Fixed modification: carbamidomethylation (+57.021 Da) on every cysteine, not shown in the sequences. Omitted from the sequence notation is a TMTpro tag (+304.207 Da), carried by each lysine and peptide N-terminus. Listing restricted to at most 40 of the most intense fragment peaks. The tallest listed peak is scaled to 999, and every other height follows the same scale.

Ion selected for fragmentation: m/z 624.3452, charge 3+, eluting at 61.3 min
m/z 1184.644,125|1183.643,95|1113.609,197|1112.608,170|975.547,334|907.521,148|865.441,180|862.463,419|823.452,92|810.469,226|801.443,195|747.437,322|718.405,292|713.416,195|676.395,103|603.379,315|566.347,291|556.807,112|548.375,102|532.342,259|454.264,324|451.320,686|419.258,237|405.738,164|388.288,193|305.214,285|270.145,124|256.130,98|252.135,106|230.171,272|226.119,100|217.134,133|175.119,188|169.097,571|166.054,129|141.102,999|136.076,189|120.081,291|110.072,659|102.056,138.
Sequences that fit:
- NIAN(deam)M(ox)VPPFDK, 0.99
Formula: C72[13C]14H137N15[15N]4O24S | Calculated mass: 1870.0156 Da | Precursor error: -1.0 ppm | Matched intensity: 41% | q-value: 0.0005 | Neutral mass: 1870.014 Da | Order not fixed by the main ion series: none
Fragment ions:
451.320 y1
566.347 y2
713.416 y3
810.469 y4
405.738 y4^2
907.521 y5
454.264 y5^2
419.258 b1
532.342 b2
603.379 b3
718.405 b4
865.441 b5
801.443 b5-64
120.081 imm(F)
305.214 tag ion

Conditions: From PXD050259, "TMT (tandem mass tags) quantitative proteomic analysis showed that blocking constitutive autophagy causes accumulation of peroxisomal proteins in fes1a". Derived from Arabidopsis thaliana. Sample details: material: seedlings; medium: MS solid medium. Proteins were digested with trypsin. Tandem mass spectra were obtained on Q Exactive HF by means of HCD fragmentation.